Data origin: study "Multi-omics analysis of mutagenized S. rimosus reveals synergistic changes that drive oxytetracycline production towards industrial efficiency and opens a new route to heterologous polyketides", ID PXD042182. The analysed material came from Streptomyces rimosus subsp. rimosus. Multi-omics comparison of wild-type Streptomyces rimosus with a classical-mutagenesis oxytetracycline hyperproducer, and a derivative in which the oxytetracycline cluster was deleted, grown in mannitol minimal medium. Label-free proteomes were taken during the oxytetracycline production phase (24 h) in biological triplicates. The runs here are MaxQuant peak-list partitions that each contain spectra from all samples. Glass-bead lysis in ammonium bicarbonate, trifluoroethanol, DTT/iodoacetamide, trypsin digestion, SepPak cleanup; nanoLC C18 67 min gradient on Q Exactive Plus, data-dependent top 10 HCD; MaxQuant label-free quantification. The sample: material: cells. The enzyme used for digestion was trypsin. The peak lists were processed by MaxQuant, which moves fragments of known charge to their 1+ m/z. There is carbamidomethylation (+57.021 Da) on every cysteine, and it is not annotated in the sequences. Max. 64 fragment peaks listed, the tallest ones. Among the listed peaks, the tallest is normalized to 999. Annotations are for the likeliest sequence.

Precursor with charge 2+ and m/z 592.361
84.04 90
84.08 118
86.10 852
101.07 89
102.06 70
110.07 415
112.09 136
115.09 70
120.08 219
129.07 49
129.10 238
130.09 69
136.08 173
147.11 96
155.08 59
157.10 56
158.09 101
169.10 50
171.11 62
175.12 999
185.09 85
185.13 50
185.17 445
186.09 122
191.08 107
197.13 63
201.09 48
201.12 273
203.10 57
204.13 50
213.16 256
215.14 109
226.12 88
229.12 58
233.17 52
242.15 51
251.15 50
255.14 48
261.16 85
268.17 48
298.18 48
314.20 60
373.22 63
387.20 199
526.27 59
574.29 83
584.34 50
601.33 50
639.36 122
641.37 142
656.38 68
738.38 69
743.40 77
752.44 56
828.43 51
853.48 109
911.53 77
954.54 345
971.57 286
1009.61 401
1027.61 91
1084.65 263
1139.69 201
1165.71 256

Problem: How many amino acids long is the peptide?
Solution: 10 residues long.

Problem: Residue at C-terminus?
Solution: R (arginine).

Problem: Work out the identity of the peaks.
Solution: y1 175.12, y3 387.20, y5 656.38, y8 971.57, y9 1084.65, b2 213.16, b3 314.20, b9 1009.61, y1-NH3 158.09, y4-NH3 526.27, y5-NH3 639.36, y6-NH3 752.44, y7-NH3 853.48, y8-NH3 954.54, a2 185.17, TT-H2O internal 185.09, LT-H2O internal 197.13, TT internal 203.10, LT internal 215.14, imm L/I 86.10, imm R-NH3 112.09

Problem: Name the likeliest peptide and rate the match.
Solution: VLTTLLRPDR
Posterior probability: 99%

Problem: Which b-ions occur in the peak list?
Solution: b2, b3 and b9.